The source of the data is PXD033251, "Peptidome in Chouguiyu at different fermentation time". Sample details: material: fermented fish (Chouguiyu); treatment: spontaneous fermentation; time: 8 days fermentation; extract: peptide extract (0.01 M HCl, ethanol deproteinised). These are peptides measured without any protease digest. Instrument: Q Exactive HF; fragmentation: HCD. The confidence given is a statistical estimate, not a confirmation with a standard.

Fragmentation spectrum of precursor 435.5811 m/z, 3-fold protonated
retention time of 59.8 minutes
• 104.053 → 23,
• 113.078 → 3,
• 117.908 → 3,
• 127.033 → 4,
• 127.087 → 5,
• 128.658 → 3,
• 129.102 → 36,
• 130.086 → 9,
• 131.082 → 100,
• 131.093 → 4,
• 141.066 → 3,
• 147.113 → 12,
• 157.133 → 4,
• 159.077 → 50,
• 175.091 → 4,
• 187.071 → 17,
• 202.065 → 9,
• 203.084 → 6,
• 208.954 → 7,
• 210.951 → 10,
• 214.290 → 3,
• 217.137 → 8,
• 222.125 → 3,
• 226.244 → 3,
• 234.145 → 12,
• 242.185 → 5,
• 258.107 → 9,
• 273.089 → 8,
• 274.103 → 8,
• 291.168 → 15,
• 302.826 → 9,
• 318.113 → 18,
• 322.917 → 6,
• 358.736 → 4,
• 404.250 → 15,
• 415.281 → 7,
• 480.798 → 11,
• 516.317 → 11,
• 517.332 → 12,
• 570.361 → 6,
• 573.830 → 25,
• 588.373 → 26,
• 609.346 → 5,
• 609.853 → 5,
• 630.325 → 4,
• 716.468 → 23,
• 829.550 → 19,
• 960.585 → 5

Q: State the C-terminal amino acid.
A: Lysine, K.

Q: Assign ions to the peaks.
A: 104.053: immonium M; 129.102: y1-H2O; 130.086: y1-NH3; 131.082: a2; 141.066: b2-H2O; 147.113: y1; 159.077: b2; 175.091: internal AM-CO; 187.071: internal AD; 203.084: internal AM; 234.145: y2; 242.185: internal LK; 258.107: internal ADA; 274.103: b3; 291.168: y3; 318.113: internal DAM; 358.736: y7²⁺; 404.250: y4; 415.281: y8²⁺; 480.798: y9²⁺; 516.317: y10²⁺; 517.332: y5; 570.361: y6-H2O; 573.830: y11²⁺; 588.373: y6; 609.346: y12²⁺; 609.853: y12²⁺ M+1; 716.468: y7; 829.550: y8; 960.585: y9

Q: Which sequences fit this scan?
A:
  SADAMLKALLGSK, 99%

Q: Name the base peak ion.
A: The m/z 131.082 peak is a2, meaning the first 2 residues (SA), charge 1+, minus CO.

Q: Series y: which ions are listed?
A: y1, y2, y3, y4, y5, y6, y7, y8, y9, y10, y11 and y12.

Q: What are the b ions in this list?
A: b2 and b3.

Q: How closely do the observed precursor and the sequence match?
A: The m/z should be 435.5796 in theory, so the error is +3.4 ppm.